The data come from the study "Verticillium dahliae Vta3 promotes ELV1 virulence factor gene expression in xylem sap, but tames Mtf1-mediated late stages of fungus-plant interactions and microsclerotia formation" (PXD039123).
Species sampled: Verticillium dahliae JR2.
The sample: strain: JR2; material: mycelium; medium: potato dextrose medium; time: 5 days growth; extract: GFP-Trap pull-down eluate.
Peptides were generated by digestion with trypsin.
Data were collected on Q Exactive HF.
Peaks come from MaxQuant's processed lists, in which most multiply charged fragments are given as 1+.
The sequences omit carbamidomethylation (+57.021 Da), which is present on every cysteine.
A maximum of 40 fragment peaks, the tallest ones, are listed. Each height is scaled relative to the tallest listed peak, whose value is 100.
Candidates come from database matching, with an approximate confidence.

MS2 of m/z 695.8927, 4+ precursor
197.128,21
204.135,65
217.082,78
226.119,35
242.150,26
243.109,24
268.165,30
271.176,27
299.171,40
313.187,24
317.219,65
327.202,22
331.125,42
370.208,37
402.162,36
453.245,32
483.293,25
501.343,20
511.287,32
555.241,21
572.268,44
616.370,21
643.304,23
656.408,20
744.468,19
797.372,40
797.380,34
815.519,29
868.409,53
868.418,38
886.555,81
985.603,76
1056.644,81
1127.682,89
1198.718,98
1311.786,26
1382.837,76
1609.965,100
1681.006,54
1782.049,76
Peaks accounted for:
- y(2), 204.135
- b(2), 217.082
- int. AGI, 242.150
- int. NAG, 243.109
- int. AAK, 271.176
- int. AGGI, 299.171
- int. AGIA, 313.187
- y(3), 317.219
- int. ALAA, 327.202
- b(3), 331.125
- b(4), 402.162
- y(5), 501.343
- b(6)-NH3, 555.241
- b(6), 572.268
- y(6), 616.370
- b(7), 643.304
- y(14)^2, 656.408
- y(7), 744.468
- b(9)-H2O, 797.380
- b(10)-H2O, 868.418
- y(10), 985.603
- y(11), 1056.644
- y(12), 1127.682
- y(13), 1198.718
- y(15), 1382.837
- y(18), 1609.965
- y(19), 1681.006
- y(20), 1782.049
Leading candidate: SENAGIAATAITAGGIALAAAVAAKDAIIGK
ID confidence: confident
Chemical formula: C121H210N34O40 | Precursor mass error: -1.0 ppm | Matched intensity: 75% | Cleavages seen: 19 of 30 | Precursor neutral mass: 2779.542 Da | Order not fixed by the main ion series: S1-E2, G5-I6, A8-I11, G14-I16, V22-A24, A27-I28, G30-K31